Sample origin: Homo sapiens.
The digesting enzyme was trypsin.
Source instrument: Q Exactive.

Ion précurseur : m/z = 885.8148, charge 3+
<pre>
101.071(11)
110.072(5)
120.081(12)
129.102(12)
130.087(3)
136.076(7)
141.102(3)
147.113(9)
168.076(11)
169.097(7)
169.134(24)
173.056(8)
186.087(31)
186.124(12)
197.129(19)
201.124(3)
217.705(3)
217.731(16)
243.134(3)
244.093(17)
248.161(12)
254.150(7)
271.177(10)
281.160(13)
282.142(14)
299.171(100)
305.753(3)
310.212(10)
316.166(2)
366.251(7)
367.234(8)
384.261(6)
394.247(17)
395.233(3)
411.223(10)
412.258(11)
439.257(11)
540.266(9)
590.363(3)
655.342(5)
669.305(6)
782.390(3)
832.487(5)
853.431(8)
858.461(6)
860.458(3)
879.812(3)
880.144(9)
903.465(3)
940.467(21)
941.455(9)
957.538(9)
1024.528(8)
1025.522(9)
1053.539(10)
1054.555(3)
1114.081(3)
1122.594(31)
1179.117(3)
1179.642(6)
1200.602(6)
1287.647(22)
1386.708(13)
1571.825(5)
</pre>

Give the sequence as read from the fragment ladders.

Taking the precursor at m/z 885.8148 with its charge of 3+, we get a neutral mass of 2654.423 Da.

y series, C-terminal residue first, counted from water plus a proton (19.018):
y1 147.113: +128.095 = K
y2 248.161: +101.048 = T
y3 411.223: +163.062 = Y
y4 540.266: +129.043 = E
y5 669.305: +129.039 = E
y6 782.390: +113.085 = L/I
y7 853.431: +71.041 = A
y8 940.467: +87.036 = S
y9 1053.539: +113.072 = L/I
y10 1200.602: +147.063 = F
y11 1287.647: +87.045 = S
y12 1386.708: +99.061 = V
y13 1571.825: +185.117 = K(+57.02)
From the end of the y ladder to the whole peptide (MH+): 1083.60 = unidentified residues

b fragments, read from the N-terminus, starting with one proton (1.007):
b2 186.087: +185.080 = a gap consistent with A + N, or G + Q
b3 299.171: +113.084 = L/I
b4 412.258: +113.087 = L/I

Between the cleavages of b 412.258 and y 1571.825, by the precursor mass: 672.35 = unidentified residues

So far the sequence reads [185.080]LL[672.35]K(cam)VSFLSALEEYTK, with masses in place of the unread parts. Read L as L or I.

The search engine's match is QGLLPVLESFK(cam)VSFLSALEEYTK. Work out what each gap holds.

QG weighs 185.080, for the gap of 185.080.
PVLESF weighs 672.348, for the gap of 672.35.
The peptide's calculated mass is 2654.421 Da.

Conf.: 90%
Annotated peaks: 147.113 = y1, 248.161 = y2, 411.223 = y3, 540.266 = y4, 669.305 = y5, 782.390 = y6, 853.431 = y7, 940.467 = y8, 1053.539 = y9, 1200.602 = y10, 1287.647 = y11, 1386.708 = y12, 1571.825 = y13, 903.465 = y15^2+, 1024.528 = y17^2+, 1122.594 = y19^2+, 1179.117 = y20^2+, 186.087 = b2, 299.171 = b3, 412.258 = b4, 129.102 = y1-H2O, 130.087 = y1-NH3, 1114.081 = y19-NH3^2+, 168.076 = b2-H2O, 281.160 = b3-H2O, 282.142 = b3-NH3, 394.247 = b4-H2O, 395.233 = b4-NH3, 590.363 = b6-H2O, 832.487 = b8-H2O, 101.071 = a1, 271.177 = a3, 384.261 = a4, 879.812 = prec-H2O^3+, 880.144 = prec-NH3^3+, 169.134 = int. PV-CO, 197.129 = int. PV, 201.124 = int. LS, 243.134 = int. LE, 310.212 = int. LPV, 439.257 = int. PVLE, 120.081 = immonium F, 136.076 = immonium Y